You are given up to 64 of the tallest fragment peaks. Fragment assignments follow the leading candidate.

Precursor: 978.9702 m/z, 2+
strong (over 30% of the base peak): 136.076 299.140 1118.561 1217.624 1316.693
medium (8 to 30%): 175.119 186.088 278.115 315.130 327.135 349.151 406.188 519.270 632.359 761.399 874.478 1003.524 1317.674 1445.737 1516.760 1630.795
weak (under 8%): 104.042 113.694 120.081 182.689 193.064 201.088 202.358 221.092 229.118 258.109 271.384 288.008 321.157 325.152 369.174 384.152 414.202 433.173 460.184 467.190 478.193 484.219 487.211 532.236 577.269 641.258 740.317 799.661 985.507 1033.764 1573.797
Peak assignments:
- y1 +R, 175.119
- y3 +CQ, 406.188
- y4 +L, 519.270
- y5 +L, 632.359
- y6 +E, 761.399
- y7 +I, 874.478
- y8 +E, 1003.524
- y9 +D, 1118.561
- y10 +V, 1217.624
- y11 +V, 1316.693
- y12 +E, 1445.737
- y13 +A, 1516.760
- y14 +G, 1573.797
- y15 +G, 1630.795
- b2 +YY, 327.135
- b3 +G, 384.152
- b6 +GAE, 641.258
- b7 +V, 740.317
- y8-H2O, 985.507
- a2, 299.140
- GGA internal, 186.088
- AE internal, 201.088
- YG internal, 221.092
- EV internal, 229.118
- GAE internal, 258.109
- YGG internal, 278.115
- GGAE internal, 315.130
- YGGA internal, 349.151
- imm(Y), 136.076
Candidate: YYGGAEVVDEIELLCQR (prob. 99%)
Bond coverage: 14 of 16 | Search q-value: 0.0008 | Protein match: Serine hydroxymethyltransferase, mitochondrial (SHMT2, P34897) | Protein's organism: Homo sapiens | Precursor neutral mass: 1955.926 Da | Order taken from the database: C15-Q16

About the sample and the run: Taxon: Homo sapiens. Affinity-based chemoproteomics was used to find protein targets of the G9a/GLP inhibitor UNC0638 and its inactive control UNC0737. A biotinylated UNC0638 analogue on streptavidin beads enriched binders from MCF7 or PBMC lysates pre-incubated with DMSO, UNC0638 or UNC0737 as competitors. Sample conditions: strain: MCF7; material: whole cell lysate; extract: affinity pull-down on immobilised UNC0965 (biotinylated UNC0638). The digestion used trypsin. Instrument used: Q Exactive. Where isotope peaks gave a fragment's charge, it was converted to its singly charged m/z.